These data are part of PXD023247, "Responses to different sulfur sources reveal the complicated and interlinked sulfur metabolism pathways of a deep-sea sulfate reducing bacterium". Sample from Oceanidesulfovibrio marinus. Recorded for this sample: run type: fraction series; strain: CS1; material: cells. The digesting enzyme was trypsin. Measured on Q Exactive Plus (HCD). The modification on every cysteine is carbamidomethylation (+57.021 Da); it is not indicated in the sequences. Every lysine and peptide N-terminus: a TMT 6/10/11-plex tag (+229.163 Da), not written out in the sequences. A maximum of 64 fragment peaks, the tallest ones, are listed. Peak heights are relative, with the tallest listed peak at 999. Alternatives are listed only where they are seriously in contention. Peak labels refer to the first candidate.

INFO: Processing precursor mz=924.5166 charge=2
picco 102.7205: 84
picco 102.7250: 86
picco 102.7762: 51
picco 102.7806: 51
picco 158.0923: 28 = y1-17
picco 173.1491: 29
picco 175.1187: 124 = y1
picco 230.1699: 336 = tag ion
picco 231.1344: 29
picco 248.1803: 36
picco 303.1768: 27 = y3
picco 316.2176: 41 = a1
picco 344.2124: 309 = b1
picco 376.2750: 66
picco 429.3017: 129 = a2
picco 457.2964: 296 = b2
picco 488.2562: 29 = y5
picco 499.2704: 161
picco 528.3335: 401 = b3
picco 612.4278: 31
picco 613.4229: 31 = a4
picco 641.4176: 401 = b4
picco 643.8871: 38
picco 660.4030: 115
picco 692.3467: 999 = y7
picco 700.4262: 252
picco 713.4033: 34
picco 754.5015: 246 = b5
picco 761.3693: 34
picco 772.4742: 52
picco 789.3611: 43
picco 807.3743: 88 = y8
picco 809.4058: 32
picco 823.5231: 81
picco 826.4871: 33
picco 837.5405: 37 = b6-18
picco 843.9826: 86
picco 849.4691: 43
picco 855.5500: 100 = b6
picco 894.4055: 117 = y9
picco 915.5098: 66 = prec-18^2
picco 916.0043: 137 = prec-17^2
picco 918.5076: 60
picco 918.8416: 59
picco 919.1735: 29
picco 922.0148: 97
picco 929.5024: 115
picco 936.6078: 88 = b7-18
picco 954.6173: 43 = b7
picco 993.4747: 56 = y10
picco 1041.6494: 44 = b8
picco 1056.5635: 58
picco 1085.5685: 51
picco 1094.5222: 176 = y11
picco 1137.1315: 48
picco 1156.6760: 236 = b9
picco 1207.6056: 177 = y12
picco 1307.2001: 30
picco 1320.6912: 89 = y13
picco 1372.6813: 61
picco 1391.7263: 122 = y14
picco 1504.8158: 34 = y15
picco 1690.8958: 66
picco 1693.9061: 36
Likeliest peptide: NIAIITVSN(+0.98)GFGQAGR
Confidence: almost certain, 99%
Chemical formula: C78[13C]4H135N22[15N]O25
Monoisotopic mass: 1847.0104 Da
Explained intensity: 70%
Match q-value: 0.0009
Order taken from the database: G10-F11, G12-Q13, A14-G15